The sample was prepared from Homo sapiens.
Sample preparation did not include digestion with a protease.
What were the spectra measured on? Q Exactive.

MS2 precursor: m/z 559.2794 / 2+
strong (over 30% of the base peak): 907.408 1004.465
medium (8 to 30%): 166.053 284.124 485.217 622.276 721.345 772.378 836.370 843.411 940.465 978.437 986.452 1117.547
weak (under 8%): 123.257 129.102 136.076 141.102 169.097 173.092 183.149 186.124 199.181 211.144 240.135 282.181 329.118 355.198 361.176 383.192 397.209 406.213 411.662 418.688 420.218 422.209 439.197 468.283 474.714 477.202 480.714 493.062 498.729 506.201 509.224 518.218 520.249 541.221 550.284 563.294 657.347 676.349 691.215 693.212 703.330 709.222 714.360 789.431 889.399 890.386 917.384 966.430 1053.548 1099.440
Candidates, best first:
#1 LPADVHRYM[+15.9949] (confidence 0.99)
Mods: oxidation on M9
Chemical formula: C49H76N14O14S
Mass error: +5.0 ppm
From protein: Lipid scramblase CLPTM1L (CLPTM1L, Q96KA5)
Neutral mass: 1116.544 Da
Labelled peaks:
- 1004.465: y8
- 907.408: y7
- 940.465: y8-CH4SO
- 1117.547: p
- 622.276: y4
- 836.370: y6
- 721.345: y5
- 843.411: y7-CH4SO
- 772.378: y6-CH4SO
- 284.124: internal PAD
- 485.217: y3
- 986.452: y8-H2O
- 166.053: y1
- 657.347: y5-CH4SO
- 183.149: a2
- 889.399: y7-H2O
- 211.144: b2
- 141.102: internal PA-CO
- 169.097: internal PA
- 397.209: b4
- 418.688: y6++
- 383.192: internal PADV
- 361.176: y5++
- 890.386: y7-NH3
- 789.431: b7
- 136.076: Imm-Y
- 329.118: y2
- 676.349: internal PADVHR
- 520.249: internal PADVH
- 282.181: b3